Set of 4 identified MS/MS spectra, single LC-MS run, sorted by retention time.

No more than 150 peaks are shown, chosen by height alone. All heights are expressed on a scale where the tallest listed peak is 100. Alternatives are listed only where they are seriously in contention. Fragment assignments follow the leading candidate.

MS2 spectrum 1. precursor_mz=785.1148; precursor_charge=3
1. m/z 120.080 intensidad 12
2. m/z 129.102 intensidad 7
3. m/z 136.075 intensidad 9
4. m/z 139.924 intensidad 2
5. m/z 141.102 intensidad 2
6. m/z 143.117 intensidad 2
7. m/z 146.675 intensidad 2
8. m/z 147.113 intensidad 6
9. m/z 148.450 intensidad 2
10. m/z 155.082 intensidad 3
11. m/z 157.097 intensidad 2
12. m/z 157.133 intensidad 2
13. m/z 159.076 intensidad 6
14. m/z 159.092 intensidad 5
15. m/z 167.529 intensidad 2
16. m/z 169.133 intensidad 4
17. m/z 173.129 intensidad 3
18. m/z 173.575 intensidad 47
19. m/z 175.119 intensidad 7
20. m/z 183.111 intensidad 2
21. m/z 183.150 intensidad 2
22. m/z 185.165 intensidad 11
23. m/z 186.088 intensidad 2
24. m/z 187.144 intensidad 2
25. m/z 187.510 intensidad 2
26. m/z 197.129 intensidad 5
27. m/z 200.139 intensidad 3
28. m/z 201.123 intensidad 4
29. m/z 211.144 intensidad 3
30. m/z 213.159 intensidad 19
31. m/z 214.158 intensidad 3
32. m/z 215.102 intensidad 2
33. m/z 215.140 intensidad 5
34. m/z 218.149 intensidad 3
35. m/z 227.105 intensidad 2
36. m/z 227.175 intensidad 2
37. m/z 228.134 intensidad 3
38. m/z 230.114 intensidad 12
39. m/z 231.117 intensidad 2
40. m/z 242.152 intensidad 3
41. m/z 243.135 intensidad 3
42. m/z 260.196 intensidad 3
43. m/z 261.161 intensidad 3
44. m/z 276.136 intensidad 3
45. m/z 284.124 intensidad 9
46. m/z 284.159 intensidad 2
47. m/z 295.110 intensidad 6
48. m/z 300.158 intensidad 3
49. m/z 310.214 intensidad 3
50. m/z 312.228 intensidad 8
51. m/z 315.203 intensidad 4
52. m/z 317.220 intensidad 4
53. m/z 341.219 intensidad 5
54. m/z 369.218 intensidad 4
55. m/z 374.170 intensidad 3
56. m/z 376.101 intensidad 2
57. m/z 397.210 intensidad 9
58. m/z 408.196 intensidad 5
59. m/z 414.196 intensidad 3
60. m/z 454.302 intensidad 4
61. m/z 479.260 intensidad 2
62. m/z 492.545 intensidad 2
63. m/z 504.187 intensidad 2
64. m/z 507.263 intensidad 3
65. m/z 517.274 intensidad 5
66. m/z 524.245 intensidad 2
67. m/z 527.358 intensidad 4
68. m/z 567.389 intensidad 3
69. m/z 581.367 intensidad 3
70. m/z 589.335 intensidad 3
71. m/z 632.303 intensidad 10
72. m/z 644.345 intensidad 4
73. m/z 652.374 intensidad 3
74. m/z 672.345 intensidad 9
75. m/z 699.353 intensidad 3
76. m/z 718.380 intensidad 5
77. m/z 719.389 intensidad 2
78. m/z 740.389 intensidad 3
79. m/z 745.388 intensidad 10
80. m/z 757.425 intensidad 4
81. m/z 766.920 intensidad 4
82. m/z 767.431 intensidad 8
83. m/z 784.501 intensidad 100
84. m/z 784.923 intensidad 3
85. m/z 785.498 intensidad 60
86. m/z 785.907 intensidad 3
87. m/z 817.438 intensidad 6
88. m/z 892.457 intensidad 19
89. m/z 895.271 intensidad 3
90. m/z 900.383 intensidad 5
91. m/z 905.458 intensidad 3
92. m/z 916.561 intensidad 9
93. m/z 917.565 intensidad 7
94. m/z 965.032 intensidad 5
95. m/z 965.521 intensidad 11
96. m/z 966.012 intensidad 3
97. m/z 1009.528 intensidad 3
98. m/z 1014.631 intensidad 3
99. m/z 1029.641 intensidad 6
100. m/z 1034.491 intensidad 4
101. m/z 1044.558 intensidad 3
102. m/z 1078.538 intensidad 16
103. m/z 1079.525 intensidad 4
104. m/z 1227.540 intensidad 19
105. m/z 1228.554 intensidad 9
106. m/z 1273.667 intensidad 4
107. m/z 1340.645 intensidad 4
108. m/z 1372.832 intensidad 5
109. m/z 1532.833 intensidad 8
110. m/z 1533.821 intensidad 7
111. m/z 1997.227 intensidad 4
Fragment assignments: 147.113 is y1 +K | 260.196 is y2 +L | 187.144 is y3 2+ +L | 317.220 is y5 2+ +FI | 1029.641 is y9 | 718.380 is y12 2+ +C(+45.99)EK | 1532.833 is y13 +P | 766.920 is y13 2+ | 965.032 is y17 2+ | 213.159 is b2 +VL | 312.228 is b3 +V | 129.102 is y1-H2O | 185.165 is a2 | 120.080 is immonium F
Match: VLVLPGEIPC(+45.99)EKPGEIFILLK [very high]
Elemental formula: C111H185N23O28S2
Precursor error: +1.1 ppm
Bonds covered: 10 of 20
Organism: Mus musculus
Order not shown by the fragments: V1-L2, P5-I8, C10-K12, P13-I16, F17-I18

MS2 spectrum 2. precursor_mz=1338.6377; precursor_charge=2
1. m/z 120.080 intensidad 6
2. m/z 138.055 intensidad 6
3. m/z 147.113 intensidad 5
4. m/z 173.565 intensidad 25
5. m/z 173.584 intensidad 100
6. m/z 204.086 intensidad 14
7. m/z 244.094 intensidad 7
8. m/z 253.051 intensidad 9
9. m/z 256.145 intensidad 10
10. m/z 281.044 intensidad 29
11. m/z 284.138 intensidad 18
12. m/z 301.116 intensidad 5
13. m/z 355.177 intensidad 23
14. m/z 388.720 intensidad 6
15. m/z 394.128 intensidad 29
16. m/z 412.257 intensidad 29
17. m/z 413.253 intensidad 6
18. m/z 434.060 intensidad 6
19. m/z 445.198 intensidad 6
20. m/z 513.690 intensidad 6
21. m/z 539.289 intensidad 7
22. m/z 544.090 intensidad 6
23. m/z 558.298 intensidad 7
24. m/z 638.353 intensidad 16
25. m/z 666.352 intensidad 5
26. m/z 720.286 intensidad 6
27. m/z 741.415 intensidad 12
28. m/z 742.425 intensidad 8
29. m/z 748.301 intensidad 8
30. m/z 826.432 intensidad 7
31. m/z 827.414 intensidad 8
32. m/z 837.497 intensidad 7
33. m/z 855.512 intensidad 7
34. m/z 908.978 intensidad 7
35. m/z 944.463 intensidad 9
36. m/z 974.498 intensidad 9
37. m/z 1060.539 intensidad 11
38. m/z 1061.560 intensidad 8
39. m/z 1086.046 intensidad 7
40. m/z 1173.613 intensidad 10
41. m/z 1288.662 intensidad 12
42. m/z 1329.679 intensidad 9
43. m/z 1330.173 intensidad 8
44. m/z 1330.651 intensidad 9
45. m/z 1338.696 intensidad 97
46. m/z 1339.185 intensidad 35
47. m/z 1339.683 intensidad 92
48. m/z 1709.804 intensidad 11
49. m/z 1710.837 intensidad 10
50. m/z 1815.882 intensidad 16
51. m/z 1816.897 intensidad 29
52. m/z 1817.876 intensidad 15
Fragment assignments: 147.113 is y1 +K | 412.257 is y4 +PPA | 638.353 is y6 +PE | 826.432 is y8 +ST | 1060.539 is y10 +SF | 1173.613 is y11 +L | 1288.662 is y12 +D | 1815.882 is y17 | 281.044 is b2 +C(+45.99)M | 394.128 is b3 +L | 253.051 is a2 | 355.177 is PWA internal | 120.080 is immonium F | 1816.897 is y17 13C
Match: C(+45.99)MLLPWAPADMLDLSFSTPEPPAK [high]
Elemental formula: C121H186N26O34S4
Precursor error: +3.8 ppm
Bonds covered: 10 of 23
Organism: Mus musculus
Order not shown by the fragments: C1-M2, L4-A7, P8-L12, S15-F16, S17-T18, P19-E20, P21-A23

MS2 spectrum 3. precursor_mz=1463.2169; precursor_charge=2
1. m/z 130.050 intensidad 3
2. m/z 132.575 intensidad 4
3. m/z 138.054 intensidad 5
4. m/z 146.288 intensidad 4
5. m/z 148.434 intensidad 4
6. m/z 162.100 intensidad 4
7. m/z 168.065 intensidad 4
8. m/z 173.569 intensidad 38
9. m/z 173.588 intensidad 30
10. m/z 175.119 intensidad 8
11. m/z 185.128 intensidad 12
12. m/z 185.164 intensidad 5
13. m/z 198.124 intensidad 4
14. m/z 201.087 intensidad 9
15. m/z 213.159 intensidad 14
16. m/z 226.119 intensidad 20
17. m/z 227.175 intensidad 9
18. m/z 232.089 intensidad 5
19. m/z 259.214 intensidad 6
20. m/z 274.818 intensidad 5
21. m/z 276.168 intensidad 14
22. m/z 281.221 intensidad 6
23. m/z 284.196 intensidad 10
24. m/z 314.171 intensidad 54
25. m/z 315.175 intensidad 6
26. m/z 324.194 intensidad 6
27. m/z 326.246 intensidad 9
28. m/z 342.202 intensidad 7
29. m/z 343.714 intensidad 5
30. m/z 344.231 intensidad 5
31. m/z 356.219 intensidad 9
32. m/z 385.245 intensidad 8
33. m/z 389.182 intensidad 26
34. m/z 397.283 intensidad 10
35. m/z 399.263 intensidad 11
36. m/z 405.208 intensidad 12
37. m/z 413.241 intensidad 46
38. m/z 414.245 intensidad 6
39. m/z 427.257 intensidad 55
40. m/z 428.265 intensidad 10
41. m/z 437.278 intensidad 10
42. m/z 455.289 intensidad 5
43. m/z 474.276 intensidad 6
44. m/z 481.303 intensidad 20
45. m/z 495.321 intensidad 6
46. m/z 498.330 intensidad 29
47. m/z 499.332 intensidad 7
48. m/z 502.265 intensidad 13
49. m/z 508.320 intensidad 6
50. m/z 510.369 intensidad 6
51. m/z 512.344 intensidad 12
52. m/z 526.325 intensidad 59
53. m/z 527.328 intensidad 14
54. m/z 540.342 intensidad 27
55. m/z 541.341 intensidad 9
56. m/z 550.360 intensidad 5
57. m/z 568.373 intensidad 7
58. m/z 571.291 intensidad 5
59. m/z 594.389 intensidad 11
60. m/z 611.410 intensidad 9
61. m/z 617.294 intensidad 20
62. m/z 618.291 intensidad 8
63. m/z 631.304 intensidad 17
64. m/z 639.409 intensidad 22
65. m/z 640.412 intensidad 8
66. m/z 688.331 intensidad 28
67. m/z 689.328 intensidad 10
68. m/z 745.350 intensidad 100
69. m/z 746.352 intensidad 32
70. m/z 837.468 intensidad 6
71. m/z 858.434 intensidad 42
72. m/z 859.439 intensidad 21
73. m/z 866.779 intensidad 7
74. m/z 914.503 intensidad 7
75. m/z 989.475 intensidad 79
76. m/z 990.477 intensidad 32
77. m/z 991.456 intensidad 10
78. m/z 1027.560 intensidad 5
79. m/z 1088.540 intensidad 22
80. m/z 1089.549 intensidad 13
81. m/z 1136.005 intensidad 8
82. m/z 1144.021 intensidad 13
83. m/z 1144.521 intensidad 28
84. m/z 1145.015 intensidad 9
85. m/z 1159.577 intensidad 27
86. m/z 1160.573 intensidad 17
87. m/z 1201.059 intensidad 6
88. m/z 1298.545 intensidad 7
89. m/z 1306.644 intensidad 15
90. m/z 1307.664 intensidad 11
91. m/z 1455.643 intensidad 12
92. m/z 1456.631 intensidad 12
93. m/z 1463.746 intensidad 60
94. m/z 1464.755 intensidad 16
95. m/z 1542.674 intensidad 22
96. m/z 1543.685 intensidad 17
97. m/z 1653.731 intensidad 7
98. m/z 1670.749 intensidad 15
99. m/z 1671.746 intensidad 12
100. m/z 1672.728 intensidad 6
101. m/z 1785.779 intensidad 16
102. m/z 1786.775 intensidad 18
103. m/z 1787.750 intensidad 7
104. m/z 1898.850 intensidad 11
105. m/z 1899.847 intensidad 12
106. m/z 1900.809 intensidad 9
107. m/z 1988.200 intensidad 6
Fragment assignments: 175.119 is y1 +R | 276.168 is y2 +T | 405.208 is y3 +E | 631.304 is y5 +PE | 688.331 is y6 +G | 745.350 is y7 +G | 858.434 is y8 +L | 989.475 is y9 +M | 1088.540 is y10 +V | 1159.577 is y11 +A | 1306.644 is y12 +F | 1455.643 is y13 +C(+45.99) | 1542.674 is y14 +S | 1670.749 is y15 +Q | 1785.779 is y16 +D | 1898.850 is y17 +L | 1144.021 is y20 2+ +PQY | 213.159 is b2 +VL | 284.196 is b3 +A | 413.241 is b4 +E | 526.325 is b5 +L | 639.409 is b6 +L | 1653.731 is y15-NH3 | 508.320 is b5-H2O | 185.164 is a2 | 385.245 is a4 | 498.330 is a5 | 611.410 is a6 | 185.128 is LA internal | 198.124 is PQ-CO internal | 201.087 is AE internal | 226.119 is PQ internal | 227.175 is LL internal | 314.171 is LAE internal | 356.219 is ELL internal | 389.182 is PQY internal | 427.257 is LAEL internal | 502.265 is LPQY internal | 617.294 is PQYLD internal | 315.175 is LAE internal 13C | 414.245 is b4 13C | 499.332 is a5 13C | 527.328 is b5 13C | 640.412 is b6 13C | 689.328 is y6 13C | 746.352 is y7 13C | 859.439 is y8 13C | 990.477 is y9 13C | 1089.549 is y10 13C | 1144.521 is y20 2+ 13C | 1145.015 is y20 2+ 13C2 | 1160.573 is y11 13C | 1543.685 is y14 13C | 1671.746 is y15 13C | 1786.775 is y16 13C | 1899.847 is y17 13C
Match: VLAELLPQYLDQSC(+45.99)FAVMLGGPEETR [very high]
Elemental formula: C129H205N31O40S3
Precursor error: +2.4 ppm
Bonds covered: 21 of 25
Organism: Mus musculus
Order not shown by the fragments: V1-L2, P7-Y9, P22-E23

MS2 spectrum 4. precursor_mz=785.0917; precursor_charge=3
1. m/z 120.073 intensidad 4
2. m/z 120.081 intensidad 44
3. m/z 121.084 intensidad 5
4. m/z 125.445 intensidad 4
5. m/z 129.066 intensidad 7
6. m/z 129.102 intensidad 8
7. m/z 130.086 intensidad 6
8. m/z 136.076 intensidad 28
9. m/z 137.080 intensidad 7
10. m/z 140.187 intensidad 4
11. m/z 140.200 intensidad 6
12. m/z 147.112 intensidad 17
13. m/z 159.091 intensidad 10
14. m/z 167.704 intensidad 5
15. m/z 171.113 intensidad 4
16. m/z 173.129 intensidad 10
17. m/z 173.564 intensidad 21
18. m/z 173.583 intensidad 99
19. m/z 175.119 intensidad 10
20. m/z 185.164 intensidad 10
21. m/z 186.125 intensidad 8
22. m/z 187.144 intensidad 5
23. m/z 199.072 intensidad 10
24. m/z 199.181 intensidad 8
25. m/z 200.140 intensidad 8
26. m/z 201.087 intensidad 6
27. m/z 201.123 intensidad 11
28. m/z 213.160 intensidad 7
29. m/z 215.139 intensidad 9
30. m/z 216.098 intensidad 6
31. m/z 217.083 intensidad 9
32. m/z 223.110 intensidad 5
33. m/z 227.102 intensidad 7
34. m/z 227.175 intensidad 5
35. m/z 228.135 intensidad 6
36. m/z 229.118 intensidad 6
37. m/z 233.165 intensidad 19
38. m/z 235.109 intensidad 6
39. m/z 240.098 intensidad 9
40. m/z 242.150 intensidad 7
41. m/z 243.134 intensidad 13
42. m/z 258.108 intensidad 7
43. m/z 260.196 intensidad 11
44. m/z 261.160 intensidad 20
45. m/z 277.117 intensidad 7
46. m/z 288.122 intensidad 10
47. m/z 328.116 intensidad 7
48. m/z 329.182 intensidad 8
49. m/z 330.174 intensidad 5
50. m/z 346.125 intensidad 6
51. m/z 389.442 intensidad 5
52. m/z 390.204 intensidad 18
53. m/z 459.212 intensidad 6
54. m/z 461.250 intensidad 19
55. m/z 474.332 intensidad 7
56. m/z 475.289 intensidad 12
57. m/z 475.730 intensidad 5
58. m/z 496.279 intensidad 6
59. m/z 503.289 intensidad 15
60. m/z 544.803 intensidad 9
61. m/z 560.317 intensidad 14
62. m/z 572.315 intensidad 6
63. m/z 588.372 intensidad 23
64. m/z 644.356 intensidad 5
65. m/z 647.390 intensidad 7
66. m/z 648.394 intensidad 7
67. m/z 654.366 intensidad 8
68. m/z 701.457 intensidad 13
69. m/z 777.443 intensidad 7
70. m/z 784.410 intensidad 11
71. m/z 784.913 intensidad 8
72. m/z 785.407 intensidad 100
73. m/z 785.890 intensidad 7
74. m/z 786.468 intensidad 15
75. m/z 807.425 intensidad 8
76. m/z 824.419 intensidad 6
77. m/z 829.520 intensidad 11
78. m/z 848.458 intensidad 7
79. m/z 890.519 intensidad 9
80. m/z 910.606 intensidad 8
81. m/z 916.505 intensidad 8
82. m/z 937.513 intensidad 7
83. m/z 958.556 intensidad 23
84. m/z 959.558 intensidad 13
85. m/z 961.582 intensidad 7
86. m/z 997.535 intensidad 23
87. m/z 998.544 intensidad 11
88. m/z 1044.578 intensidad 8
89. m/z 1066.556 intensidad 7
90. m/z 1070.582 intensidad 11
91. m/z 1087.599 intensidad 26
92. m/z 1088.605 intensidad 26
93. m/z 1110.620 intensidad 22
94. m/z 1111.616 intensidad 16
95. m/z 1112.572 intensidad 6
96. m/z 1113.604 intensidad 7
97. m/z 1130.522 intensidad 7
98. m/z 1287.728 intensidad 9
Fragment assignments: 147.112 is y1 +K | 260.196 is y2 +L | 187.144 is y3 2+ +L | 474.332 is y4 +T | 588.372 is y5 +N | 701.457 is y6 +L | 829.520 is y7 +Q | 958.556 is y8 +E | 1087.599 is y9 +E | 1287.728 is y11 +SI | 644.356 is y11 2+ | 261.160 is b2 +LF | 390.204 is b3 +E | 503.289 is b4 +L | 937.513 is b8 | 1066.556 is b9 +E | 129.102 is y1-H2O | 130.086 is y1-NH3 | 1070.582 is y9-NH3 | 848.458 is b7-H2O | 233.165 is a2 | 475.289 is a4 | 329.182 is LNT internal | 459.212 is ESIE internal | 120.081 is immonium F | 136.076 is immonium Y | 121.084 is immonium F 13C | 137.080 is immonium Y 13C | 959.558 is y8 13C | 1088.605 is y9 13C
Match: LFELLSYAESIEEQLNTLLK [very high]
Elemental formula: C108H173N23O35
Precursor error: +2.9 ppm
Bonds covered: 14 of 19
Organism: Mus musculus
Order not shown by the fragments: L1-F2, L5-A8, S10-I11

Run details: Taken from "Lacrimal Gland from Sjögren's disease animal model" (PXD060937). Sample source (organism): Mus musculus. Digestion protease: trypsin. Run on Orbitrap Fusion ETD, fragmented with HCD.